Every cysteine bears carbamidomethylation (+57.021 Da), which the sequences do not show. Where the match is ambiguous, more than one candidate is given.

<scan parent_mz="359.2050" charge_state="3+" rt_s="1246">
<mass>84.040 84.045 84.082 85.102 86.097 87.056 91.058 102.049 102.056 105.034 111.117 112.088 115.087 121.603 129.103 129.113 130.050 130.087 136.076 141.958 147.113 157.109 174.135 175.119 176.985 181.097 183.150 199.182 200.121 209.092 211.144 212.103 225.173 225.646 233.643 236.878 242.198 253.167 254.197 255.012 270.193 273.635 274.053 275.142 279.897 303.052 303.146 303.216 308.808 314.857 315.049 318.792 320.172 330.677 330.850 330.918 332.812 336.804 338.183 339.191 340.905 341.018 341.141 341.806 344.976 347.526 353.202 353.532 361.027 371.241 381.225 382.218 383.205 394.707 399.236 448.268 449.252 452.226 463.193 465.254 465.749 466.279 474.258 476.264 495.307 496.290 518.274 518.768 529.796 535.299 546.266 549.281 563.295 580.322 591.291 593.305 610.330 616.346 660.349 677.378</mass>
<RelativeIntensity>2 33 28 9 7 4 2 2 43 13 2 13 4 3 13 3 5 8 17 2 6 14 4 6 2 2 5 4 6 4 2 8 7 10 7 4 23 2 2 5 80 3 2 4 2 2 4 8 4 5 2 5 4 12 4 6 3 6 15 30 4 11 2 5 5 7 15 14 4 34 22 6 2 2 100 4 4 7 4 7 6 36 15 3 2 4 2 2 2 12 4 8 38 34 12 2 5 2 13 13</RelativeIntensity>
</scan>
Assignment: RIEPNYRK
Reliability: 99%
Other contenders: none
Theoretical neutral mass: 1074.5934 Da
Mass error: -0.2 ppm
Matched intensity: 70%
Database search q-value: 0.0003
From protein: 40S ribosomal protein S24 (Tc00.1047053507681.150, Q4DW38)
Organism: Trypanosoma cruzi
Measured neutral mass: 1074.593 Da
Order not shown by the fragments: R1-I2
Identified fragments:
  84.045 immonium E-H2O
  84.082 immonium K-NH3
  86.097 immonium L/I
  87.056 immonium N
  102.056 immonium E
  112.088 immonium R-NH3
  129.103 y1-H2O
  129.113 a1
  130.087 y1-NH3
  136.076 immonium Y
  147.113 y1
  200.121 b3²⁺
  212.103 int(PN)
  233.643 y3²⁺
  242.198 a2
  253.167 b2-NH3
  270.193 b2
  303.216 y2
  320.172 int(YR)
  330.677 y5-NH3²⁺
  339.191 y5²⁺
  353.202 parent-H2O³⁺
  353.532 parent-NH3³⁺
  371.241 a3
  381.225 b3-H2O
  394.707 y6-H2O²⁺
  399.236 b3
  448.268 y3-H2O
  449.252 y3-NH3
  465.254 b7²⁺
  466.279 y3
  496.290 b4
  563.295 y4-NH3
  580.322 y4
  593.305 b5-NH3
  610.330 b5
  660.349 y5-NH3
  677.378 y5

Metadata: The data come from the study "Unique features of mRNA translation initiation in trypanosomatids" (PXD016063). The study covers Leishmania tarentolae and Trypanosoma cruzi strain CL Brener. The digesting enzyme was trypsin. For these measurements the instrument was Q Exactive.